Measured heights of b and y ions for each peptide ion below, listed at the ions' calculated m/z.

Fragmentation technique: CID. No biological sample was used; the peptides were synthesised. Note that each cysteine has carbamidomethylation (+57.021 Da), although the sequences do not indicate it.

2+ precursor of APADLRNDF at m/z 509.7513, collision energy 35
166.086 2 y1
169.097 6 b2
240.134 4 b3
281.113 3 y2
355.161 11 b4
369.698 1 b7++
395.156 2 y3
425.706 4 y7++
427.212 46 b8++
468.245 3 b5
474.233 100 y8++
551.257 11 y4
624.346 3 b6
664.341 21 y5
738.389 3 b7
779.368 23 y6
850.405 39 y7
853.416 5 b8
947.458 3 y8

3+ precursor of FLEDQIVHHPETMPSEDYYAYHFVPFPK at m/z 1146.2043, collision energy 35
391.234 2 y3
488.287 23 y4
505.229 2 b4
553.295 1 y9++
587.355 7 y5
633.288 2 b5
634.827 1 y10++
673.330 3 b11++
716.358 7 y11++
723.854 7 b12++
734.424 9 y6
746.372 3 b6
773.872 2 y12++
789.375 11 b13++
837.901 3 b14++
845.440 4 b7
871.482 15 y7
881.417 2 b15++
930.436 28 y15++
945.938 6 b16++
982.499 15 b8
995.956 8 y16++
1003.452 23 b17++
1034.546 18 y8
1046.480 3 y17++
1084.983 17 b18++
1105.583 19 y9
1111.001 3 y18++
1119.558 37 b9
1159.527 18 y19++
1166.515 11 b19++
1202.034 20 b20++
1228.057 27 y20++
1268.646 16 y10
1283.565 20 b21++
1296.586 27 y21++
1345.654 7 b11
1346.120 22 y22++
1352.095 18 b22++
1402.662 10 y23++
1425.629 35 b23++
1431.710 17 y11
1446.701 3 b12
1466.692 10 y24++
1475.163 100 b24++
1523.689 1 b25++
1524.205 7 y25++
1546.737 9 y12
1577.742 18 b13
1588.727 10 y26++
1597.224 44 b26++
1675.779 2 y13
1762.811 4 y14
1859.864 27 y15
1890.869 1 b16
1990.904 1 y16

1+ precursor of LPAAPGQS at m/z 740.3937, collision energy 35
234.108 2 y2
291.130 2 y3
353.218 7 b4
388.183 100 y4
450.271 2 b5
459.220 18 y5
507.293 4 b6
530.257 1 y6
627.310 8 y7
635.351 29 b7

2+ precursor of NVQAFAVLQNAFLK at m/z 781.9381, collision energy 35
260.197 10 y2
342.177 9 b3
407.265 39 y3
413.214 14 b4
478.302 19 y4
560.283 15 b5
575.835 2 y10++
592.345 59 y5
631.320 27 b6
675.382 35 y12++
720.404 91 y6
724.917 2 y13++
730.388 64 b7
833.488 100 y7
843.472 52 b8
932.556 64 y8
971.531 24 b9
1003.594 65 y9
1085.574 13 b10
1150.662 42 y10
1156.611 47 b11
1221.699 27 y11
1303.679 19 b12
1349.758 12 y12
1416.763 29 b13

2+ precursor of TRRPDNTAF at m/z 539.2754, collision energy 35
166.086 4 y1
237.123 5 y2
258.156 4 b2
313.672 100 b5++
370.694 10 b6++
414.257 11 b3
421.217 17 b7++
452.214 4 y4
456.736 28 b8++
488.752 4 y8++
511.310 3 b4
626.337 20 b5
664.294 10 y6
820.395 5 y7
912.465 1 b8

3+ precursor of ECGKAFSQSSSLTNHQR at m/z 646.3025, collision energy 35
290.081 11 b2
303.178 28 y2
328.167 11 y5++
384.709 17 y6++
428.225 17 y7++
440.236 28 y3
454.700 6 b8++
471.741 33 y8++
475.197 11 b4
498.216 6 b9++
515.257 33 y9++
546.234 22 b5
554.279 67 y4
579.286 28 y10++
585.248 17 b11++
622.803 67 y11++
655.327 78 y5
693.302 11 b6
696.337 50 y12++
731.855 83 y13++
749.336 6 b14++
768.411 39 y6
795.903 22 y14++
817.865 33 b15++
824.414 100 y15++
855.443 44 y7
881.894 22 b16++
904.429 11 y16++
942.475 22 y8
1029.507 17 y9

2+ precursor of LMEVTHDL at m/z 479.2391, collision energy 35
245.132 28 b2
247.129 2 y2
374.174 12 b3
384.188 5 y3
413.692 6 b7++
422.697 7 y7++
485.235 5 y4
574.291 1 b5
584.304 22 y5
711.349 3 b6
713.346 100 y6
826.376 2 b7
844.387 8 y7

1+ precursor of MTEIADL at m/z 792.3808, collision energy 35
247.129 2 y2
318.166 2 y3
362.138 19 b3
431.250 12 y4
475.222 39 b4
546.259 54 b5
560.293 8 y5
661.286 100 b6

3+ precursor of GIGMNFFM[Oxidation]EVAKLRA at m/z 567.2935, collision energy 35
171.113 2 b2
228.134 2 b3
359.175 1 b4
467.263 2 y8++
473.218 2 b5
540.797 11 y9++
558.372 4 y5
614.331 8 y10++
671.353 31 y11++
736.873 6 y12++
765.384 100 y13++
767.354 2 b7

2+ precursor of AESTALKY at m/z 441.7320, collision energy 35
182.081 31 y1
201.087 45 b2
288.119 8 b3
310.176 19 y2
341.692 2 y6++
351.195 7 b7++
389.167 3 b4
406.213 3 y7++
423.260 70 y3
460.204 7 b5
494.297 11 y4
573.288 23 b6
595.345 18 y5
682.377 100 y6
701.383 41 b7
811.420 1 y7

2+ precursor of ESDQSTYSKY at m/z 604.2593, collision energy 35
182.081 30 y1
217.082 3 b2
310.176 41 y2
331.163 16 y5++
332.109 4 b3
397.208 84 y3
438.709 6 y7++
460.167 7 b4
496.222 25 y8++
513.722 14 b9++
539.738 2 y9++
547.199 6 b5
560.271 100 y4
648.247 6 b6
661.319 47 y5
748.351 74 y6
811.310 15 b7
876.410 9 y7
898.342 13 b8
991.437 20 y8
1026.438 25 b9

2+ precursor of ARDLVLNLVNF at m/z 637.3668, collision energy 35
228.146 2 b2
280.129 29 y2
379.198 8 y3
391.730 1 b7++
448.272 11 b8++
456.257 3 b4
492.282 7 y4
497.806 23 b9++
554.827 33 b10++
555.325 46 b5
601.848 6 y10++
606.325 20 y5
668.409 19 b6
719.409 13 y6
782.452 15 b7
818.477 2 y7
895.536 28 b8
994.604 100 b9
1108.647 2 b10

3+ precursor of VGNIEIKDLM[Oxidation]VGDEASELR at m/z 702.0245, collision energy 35
271.140 4 b3
288.203 15 y2
352.682 3 y6++
377.727 1 b7++
384.224 3 b4
410.196 3 y7++
417.246 12 y3
435.240 1 b8++
438.707 2 y8++
488.241 17 y9++
491.782 3 b9++
504.278 38 y4
513.267 10 b5
561.758 21 y10++
565.300 29 b10++
575.315 45 y5
614.834 19 b11++
618.300 36 y11++
626.351 2 b6
643.345 9 b12++
675.814 22 y12++
704.357 1 y6
739.861 6 y13++
754.446 31 b7
765.379 18 b14++
796.403 5 y14++
800.898 15 b15++
819.384 37 y7
844.414 13 b16++
860.925 7 y15++
869.473 14 b8
876.406 100 y8
908.935 20 b17++
965.477 8 b18++
974.488 14 y17++
975.474 53 y9
982.557 14 b9
1002.999 38 y18++
1122.510 5 y10
1129.592 14 b10
1228.661 2 b11
1235.594 2 y11
1350.621 1 y12

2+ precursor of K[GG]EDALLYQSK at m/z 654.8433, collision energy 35
234.145 15 y2
319.679 1 y5++
336.172 5 b5++
362.203 20 y3
372.188 36 b2
376.221 3 y6++
392.714 3 b6++
411.740 12 y7++
469.253 13 y8++
474.245 3 b7++
487.215 32 b3
525.267 90 y4
533.774 15 y9++
538.275 12 b8++
558.252 35 b4
581.791 12 b9++
638.351 100 y5
671.336 39 b5
751.435 49 y6
784.420 57 b6
822.472 39 y7
937.499 86 y8
947.483 38 b7
1066.542 9 y9
1075.542 26 b8
1162.574 12 b9